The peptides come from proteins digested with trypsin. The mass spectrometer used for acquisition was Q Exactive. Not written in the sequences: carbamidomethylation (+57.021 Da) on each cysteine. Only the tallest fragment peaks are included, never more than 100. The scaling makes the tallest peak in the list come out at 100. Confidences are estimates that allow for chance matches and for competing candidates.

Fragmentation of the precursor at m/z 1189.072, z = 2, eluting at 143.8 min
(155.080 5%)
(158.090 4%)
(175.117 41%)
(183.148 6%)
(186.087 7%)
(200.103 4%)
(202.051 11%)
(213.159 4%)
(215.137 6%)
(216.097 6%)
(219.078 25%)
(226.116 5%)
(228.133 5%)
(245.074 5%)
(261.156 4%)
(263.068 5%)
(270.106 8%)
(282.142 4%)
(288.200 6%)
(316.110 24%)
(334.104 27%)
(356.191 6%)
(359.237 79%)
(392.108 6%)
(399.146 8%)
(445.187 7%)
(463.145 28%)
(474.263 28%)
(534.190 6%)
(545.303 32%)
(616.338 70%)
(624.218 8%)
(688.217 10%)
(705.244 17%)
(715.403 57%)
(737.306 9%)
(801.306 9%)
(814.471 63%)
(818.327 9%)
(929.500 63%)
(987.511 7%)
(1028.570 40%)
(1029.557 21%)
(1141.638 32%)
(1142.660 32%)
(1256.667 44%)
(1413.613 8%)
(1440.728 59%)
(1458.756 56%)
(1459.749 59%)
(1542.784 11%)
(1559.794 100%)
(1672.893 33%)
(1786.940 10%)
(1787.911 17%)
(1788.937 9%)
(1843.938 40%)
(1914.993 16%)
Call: AM(ox)DEAGNLTW(ox)DLVDVVAADAIR (90%)
Chemical formula: C101H161N27O37S
Theoretical neutral mass: 2376.1267 Da
Cleavages seen: 19 of 21
Observed mass: 2376.129 Da
Order taken from the database: A1-M2, G6-N7
Marked peaks: y1 = 175.117; y2 = 288.200; y3 = 359.237; y4 = 474.263; y5 = 545.303; y6 = 616.338; y7 = 715.403; y8 = 814.471; y9 = 929.500; y10 = 1028.570; y11 = 1141.638; y12 = 1256.667; y13 = 1458.756; y14 = 1559.794; y17 = 1843.938; y18 = 1914.993; b2 = 219.078; b3 = 334.104; b4 = 463.145; b7 = 705.244; b8 = 818.327; y1-NH3 = 158.090; y13-H2O = 1440.728; b2-CH4SO = 155.080; b3-CH4SO = 270.106; b4-CH4SO = 399.146; b7-NH3 = 688.217; b8-NH3 = 801.306; LV internal = 213.159; LT internal = 215.137; NL internal = 228.133; DE internal = 245.074; M(ox)D internal = 263.068; DEA internal = 316.110; AGNL internal = 356.191; M(ox)DE internal = 392.108; y13+i = 1459.749